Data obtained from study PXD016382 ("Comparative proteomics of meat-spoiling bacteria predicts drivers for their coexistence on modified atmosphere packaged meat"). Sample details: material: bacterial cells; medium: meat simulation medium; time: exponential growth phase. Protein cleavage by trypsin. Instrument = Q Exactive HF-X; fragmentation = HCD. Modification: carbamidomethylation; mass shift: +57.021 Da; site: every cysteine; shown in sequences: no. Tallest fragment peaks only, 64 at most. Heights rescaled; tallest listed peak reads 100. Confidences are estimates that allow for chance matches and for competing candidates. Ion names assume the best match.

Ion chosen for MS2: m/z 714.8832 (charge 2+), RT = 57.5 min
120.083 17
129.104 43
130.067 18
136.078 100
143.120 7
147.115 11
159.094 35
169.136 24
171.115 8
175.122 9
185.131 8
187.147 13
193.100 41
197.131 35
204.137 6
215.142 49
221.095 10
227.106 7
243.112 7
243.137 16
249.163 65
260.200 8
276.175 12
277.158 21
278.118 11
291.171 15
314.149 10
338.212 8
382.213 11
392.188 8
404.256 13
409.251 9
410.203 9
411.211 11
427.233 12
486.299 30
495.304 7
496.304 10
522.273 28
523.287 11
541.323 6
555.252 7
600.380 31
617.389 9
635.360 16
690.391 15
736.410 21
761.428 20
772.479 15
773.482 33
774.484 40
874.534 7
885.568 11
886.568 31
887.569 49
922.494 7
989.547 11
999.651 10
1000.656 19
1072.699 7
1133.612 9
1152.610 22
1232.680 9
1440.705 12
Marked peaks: imm F at 120.083; y1-H2O at 129.104; imm Y at 136.078; y1 at 147.115; a2 at 249.163; y2 at 260.200; b2 at 277.158; internal-IYD at 392.188; y4 at 486.299; b4 at 555.252; y6 at 690.391; y7 at 761.428; y9 at 989.547; y10 at 1152.610
Best hit: YIYDIAGFPEIK
Reliability: confident, 99%
Modifications: none
Chemical formula: C70H101N13O19
Monoisotopic mass: 1427.7337 Da
Mass error: +12.7 ppm
Share of listed intensity explained: 32%
Bonds covered: 8 of 11
Measured neutral mass: 1427.752 Da